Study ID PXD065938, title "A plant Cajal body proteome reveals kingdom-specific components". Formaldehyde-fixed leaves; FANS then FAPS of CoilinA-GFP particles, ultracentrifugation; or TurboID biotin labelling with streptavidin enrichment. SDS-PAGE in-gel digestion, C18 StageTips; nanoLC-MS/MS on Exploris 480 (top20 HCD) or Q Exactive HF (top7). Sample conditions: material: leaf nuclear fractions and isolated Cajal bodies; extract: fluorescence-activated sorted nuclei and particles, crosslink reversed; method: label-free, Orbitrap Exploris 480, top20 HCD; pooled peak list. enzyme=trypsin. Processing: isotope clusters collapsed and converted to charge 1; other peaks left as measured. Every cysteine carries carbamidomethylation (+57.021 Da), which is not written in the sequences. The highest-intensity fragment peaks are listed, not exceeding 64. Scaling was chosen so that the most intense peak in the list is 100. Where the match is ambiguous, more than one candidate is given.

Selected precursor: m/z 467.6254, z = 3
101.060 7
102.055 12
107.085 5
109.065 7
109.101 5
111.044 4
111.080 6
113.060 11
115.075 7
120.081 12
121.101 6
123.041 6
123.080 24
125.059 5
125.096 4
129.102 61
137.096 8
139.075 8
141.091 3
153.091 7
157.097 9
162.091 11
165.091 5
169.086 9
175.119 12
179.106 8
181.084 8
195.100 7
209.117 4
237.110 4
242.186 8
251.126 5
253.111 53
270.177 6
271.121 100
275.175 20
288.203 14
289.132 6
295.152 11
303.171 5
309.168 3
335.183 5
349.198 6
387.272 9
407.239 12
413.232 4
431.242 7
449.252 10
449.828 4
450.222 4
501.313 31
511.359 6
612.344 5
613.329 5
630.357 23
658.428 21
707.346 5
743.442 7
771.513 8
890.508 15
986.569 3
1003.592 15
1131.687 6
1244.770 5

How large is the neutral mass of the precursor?
That works out to 1399.854 Da: (m/z − 1.00728) × 3.

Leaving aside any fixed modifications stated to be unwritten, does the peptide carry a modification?
Modifications to report: none.

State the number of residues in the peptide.
Its length is 12 residues.

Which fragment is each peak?
imm E 102.055 | imm F 120.081 | a2 129.102 | b2 157.097 | y1 175.119 | a3 242.186 | b3 270.177 | y2 288.203 | y3 387.272 | y4 501.313 | b5 511.359 | y5-H2O 612.344 | y5-NH3 613.329 | y5 630.357 | b6 658.428 | y6 743.442 | b7 771.513 | y7 890.508 | y8-NH3 986.569 | y8 1003.592 | y9 1131.687 | y10 1244.770

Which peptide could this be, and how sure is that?
GVLKIFLENVIR
Chance of being right: 99%
Other possibilities: none

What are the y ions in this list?
y1, y2, y3, y4, y5, y6, y7, y8, y9 and y10.